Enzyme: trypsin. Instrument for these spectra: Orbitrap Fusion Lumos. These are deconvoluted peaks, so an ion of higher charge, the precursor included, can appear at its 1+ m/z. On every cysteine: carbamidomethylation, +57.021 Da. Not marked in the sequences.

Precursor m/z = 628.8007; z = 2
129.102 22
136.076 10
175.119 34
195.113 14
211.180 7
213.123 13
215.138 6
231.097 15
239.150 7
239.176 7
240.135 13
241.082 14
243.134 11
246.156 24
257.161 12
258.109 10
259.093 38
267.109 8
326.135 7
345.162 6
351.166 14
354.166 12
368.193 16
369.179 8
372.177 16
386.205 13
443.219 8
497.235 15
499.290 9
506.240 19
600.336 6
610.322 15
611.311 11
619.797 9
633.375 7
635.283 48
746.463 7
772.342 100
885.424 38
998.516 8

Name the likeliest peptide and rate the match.
EEILHEMEAR (confident)

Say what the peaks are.
175.119 y1+; 215.138 EI-CO internal; 231.097 a2+; 241.082 b2-H2O+; 243.134 EI internal; 246.156 y2+; 259.093 b2+; 267.109 HE internal; 354.166 b3-H2O+; 372.177 b3+; 443.219 y7++; 506.240 y4+; 619.797 precursor-H2O++; 635.283 y5+; 772.342 y6+; 885.424 y7+; 998.516 y8+

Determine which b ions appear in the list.
b2 and b3.

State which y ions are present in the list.
y1, y2, y4, y5, y6, y7 and y8.

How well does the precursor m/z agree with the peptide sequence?
By calculation the m/z is 628.8006, which means an error of +0.1 ppm.

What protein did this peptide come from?
Myosin-11 (MYH11, P35749, Homo sapiens), residues 921 to 930 (shared; other genes: 1).